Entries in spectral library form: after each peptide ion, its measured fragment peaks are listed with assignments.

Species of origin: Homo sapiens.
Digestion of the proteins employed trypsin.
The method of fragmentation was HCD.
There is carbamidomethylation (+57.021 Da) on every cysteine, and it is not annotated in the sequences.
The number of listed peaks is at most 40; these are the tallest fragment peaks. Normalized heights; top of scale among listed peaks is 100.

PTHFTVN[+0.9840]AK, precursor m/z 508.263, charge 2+
110.071 = 49 = imm H
129.102 = 42 = y1-H2O
130.086 = 29 = y1-NH3
147.113 = 53 = y1
171.113 = 32 = a2
175.119 = 26
199.107 = 14 = b2
218.150 = 100 = y2
239.113 = 18 = int(TH)
257.140 = 9 = int(HF-CO)
285.135 = 17 = int(HF)
318.156 = 11 = b3-H2O
333.175 = 27 = y3
336.165 = 19 = b3
386.183 = 9 = int(THF)
399.694 = 8 = b7 2+
408.723 = 15
409.214 = 71 = y7 2+
414.177 = 8
432.244 = 11 = y4
442.226 = 9
442.718 = 10
450.730 = 12 = y8-H2O 2+
459.737 = 38 = y8 2+
483.237 = 10 = b4
499.271 = 35
533.292 = 21 = y5
584.282 = 8 = b5
598.327 = 9
600.276 = 20
671.318 = 11
680.360 = 52 = y6
701.336 = 9
745.385 = 9
798.384 = 26 = b7
817.426 = 33 = y7
840.461 = 14
869.425 = 9 = b8
918.471 = 25 = y8
920.419 = 8
How sure: 0.99